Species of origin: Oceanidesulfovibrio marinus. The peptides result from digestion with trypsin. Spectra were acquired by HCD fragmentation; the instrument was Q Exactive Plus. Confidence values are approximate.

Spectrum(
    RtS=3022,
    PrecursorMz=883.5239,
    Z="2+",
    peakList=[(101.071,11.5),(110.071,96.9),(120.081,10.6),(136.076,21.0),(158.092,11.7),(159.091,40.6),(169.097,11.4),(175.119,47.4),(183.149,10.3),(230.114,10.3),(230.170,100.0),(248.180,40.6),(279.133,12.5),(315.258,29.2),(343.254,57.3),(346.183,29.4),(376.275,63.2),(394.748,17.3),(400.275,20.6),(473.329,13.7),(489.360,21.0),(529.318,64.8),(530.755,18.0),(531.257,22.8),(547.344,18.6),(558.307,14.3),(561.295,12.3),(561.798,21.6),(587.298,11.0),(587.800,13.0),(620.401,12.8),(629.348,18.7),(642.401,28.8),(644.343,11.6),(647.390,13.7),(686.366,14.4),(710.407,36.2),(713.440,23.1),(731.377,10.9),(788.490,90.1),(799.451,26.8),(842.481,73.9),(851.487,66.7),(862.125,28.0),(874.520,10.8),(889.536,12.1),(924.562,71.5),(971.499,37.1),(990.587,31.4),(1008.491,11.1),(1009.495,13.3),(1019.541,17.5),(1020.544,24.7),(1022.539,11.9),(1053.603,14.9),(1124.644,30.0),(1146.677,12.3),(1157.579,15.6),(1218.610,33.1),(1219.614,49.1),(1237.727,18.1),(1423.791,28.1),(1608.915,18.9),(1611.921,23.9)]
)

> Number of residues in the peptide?
It has 15 residues.

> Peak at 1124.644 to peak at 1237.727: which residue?
Peak-to-peak difference 113.083; matches leucine or isoleucine (L/I), residue mass 113.084.

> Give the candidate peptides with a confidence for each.
(tmt)-LGEIAEPGILAQVAR [0.99]

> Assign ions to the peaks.
101.071 -> immonium Q, 158.092 -> y1-NH3, 175.119 -> y1, 230.170 -> whole tag, 315.258 -> a1, 343.254 -> b1, 400.275 -> b2, 529.318 -> b3, 642.401 -> b4, 713.440 -> b5, 842.481 -> b6, 874.520 -> prec-H2O++, 924.562 -> y9, 1053.603 -> y10, 1124.644 -> y11, 1237.727 -> y12, 1423.791 -> y14

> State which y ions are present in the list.
y1, y9, y10, y11, y12 and y14.

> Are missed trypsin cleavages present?
No missed sites.

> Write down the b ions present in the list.
b1, b2, b3, b4, b5 and b6.